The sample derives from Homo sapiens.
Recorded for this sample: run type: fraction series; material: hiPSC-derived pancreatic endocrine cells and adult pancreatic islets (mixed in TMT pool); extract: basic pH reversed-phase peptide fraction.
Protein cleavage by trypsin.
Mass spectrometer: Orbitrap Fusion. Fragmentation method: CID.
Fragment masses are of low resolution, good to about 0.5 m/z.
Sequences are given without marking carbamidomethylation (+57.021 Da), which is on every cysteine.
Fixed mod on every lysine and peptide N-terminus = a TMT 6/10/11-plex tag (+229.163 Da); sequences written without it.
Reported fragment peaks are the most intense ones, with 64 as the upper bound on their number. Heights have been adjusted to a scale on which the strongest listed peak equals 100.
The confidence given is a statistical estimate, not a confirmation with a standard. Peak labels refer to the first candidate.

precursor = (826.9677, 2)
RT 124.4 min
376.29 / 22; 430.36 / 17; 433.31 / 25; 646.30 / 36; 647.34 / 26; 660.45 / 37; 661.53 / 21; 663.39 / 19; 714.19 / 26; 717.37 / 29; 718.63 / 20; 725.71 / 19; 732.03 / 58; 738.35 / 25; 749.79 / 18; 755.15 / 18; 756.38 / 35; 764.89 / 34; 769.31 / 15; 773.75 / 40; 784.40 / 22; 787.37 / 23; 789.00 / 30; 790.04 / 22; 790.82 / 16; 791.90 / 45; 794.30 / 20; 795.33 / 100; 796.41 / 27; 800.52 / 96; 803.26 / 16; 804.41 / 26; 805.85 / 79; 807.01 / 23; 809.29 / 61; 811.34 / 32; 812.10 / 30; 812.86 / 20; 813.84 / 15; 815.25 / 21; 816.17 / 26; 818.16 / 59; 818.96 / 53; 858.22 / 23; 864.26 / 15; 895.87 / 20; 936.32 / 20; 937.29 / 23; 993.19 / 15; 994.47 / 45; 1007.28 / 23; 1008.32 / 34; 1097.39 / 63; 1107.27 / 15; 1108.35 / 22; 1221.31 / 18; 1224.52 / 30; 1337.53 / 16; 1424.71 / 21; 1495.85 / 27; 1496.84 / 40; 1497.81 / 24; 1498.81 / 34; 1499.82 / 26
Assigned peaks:
  376.29 y1 +K
  433.31 y2 +G
  660.45 y4 +NL
  936.32 y6 +FE
  430.36 b2 +SL
  646.30 b4 +SE
  717.37 b5 +A
  864.26 b6 +F
  818.16 prec-H2O^2
  661.53 y4 iso1
Putative IDs:
1. SLSEAFENLGK | very likely, 90%
Modified residues: only the fixed ones | Monoisotopic mass: 1651.9187 Da | Precursor mass error: +1.3 ppm | Backbone bonds with an ion: 7 of 10 | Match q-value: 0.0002 | From protein: Holliday junction recognition protein (HJURP, Q8NCD3) | Location: 496-506 | Protein's organism: Homo sapiens | Observed mass: 1651.921 Da